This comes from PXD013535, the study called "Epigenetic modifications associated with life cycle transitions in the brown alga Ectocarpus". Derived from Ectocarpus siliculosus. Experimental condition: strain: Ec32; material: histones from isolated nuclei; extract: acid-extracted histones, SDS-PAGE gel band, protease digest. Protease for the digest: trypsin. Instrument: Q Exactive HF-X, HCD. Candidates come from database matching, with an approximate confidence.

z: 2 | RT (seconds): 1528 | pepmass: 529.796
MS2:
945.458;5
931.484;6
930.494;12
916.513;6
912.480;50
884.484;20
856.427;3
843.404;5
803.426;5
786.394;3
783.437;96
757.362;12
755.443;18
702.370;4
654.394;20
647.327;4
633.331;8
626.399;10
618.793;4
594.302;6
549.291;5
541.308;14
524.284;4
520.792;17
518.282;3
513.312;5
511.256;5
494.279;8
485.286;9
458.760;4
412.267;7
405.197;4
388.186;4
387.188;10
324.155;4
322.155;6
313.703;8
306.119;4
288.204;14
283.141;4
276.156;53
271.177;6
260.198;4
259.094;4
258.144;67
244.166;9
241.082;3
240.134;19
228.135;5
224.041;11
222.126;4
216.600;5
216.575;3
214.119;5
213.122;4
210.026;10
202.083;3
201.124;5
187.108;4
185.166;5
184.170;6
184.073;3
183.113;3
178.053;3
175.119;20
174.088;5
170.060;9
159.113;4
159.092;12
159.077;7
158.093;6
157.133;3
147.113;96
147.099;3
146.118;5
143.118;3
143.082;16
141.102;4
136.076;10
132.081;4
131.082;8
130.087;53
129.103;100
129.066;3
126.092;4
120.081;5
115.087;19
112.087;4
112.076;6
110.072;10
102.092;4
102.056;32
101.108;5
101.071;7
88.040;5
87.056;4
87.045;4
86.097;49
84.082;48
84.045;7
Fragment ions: 147.113 y(1) +K | 276.156 y(2) +E | 405.197 y(3) +E | 518.282 y(4) +L | 647.327 y(5) +E | 803.426 y(6) +R | 916.513 y(7) +I | 458.760 y(7)^2+ | 494.279 y(8)^2+ +A | 143.082 b(2) +AA | 412.267 b(4) +IR | 541.308 b(5) +E | 654.394 b(6) +L | 783.437 b(7) +E | 912.480 b(8) +E | 129.103 y(1)-H2O | 130.087 y(1)-NH3 | 258.144 y(2)-H2O | 387.188 y(3)-H2O | 786.394 y(6)-NH3 | 524.284 b(5)-NH3 | 115.087 a(2) | 513.312 a(5) | 626.399 a(6) | 755.443 a(7) | 884.484 a(8) | 520.792 precursor-H2O^2+ | 241.082 internal EE-H2O | 259.094 internal EE | 84.045 immonium E-H2O | 84.082 immonium K-NH3 | 86.097 immonium L/I | 101.108 immonium K | 102.056 immonium E | 112.087 immonium R-NH3
Likeliest peptide: AAIRELEEK, 0.99
Modified residues: none
Chemical formula: C45H79N13O16
Calculated monoisotopic mass: 1057.5768 Da
Explained intensity: 68%
Bond coverage: 8 of 8
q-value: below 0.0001
Precursor neutral mass: 1057.577 Da
Stretches of unproven order: none